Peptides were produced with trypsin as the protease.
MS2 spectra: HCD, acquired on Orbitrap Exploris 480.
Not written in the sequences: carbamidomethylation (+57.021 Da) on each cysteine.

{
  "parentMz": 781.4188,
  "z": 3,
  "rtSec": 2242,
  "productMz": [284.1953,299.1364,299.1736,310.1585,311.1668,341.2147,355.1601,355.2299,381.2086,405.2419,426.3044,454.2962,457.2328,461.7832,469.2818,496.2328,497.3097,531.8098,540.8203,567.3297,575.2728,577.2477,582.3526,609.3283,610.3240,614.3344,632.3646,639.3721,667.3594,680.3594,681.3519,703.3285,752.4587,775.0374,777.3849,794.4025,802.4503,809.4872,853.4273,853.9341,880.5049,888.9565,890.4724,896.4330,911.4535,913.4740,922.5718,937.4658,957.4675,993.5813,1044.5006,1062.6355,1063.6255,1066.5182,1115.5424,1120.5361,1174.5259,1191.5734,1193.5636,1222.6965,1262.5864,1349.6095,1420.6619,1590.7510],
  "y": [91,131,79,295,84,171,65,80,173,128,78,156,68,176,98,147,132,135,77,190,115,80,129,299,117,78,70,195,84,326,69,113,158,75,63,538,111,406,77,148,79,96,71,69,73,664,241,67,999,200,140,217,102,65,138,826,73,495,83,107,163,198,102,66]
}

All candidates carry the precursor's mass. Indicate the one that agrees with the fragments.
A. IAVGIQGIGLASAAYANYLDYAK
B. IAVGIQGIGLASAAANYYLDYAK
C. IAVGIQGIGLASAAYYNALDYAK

C (IAVGIQGIGLASAAYYNALDYAK). b and y ion matches: 18 for A, 17 for B and 20 for C.

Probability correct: 99%
Labelled peaks:
381.2086,y3
496.2328,y4
609.3283,y5
680.3594,y6
794.4025,y7
957.4675,y8
1120.5361,y9
1191.5734,y10
1262.5864,y11
1349.6095,y12
1420.6619,y13
1590.7510,y15
284.1953,b3
341.2147,b4
454.2962,b5
582.3526,b6
639.3721,b7
752.4587,b8
809.4872,b9
922.5718,b10
993.5813,b11
1222.6965,b14
777.3849,y7-NH3
1174.5259,y10-NH3
1062.6355,b12-H2O
1063.6255,b12-NH3
426.3044,a5
355.2299,internal-IGLA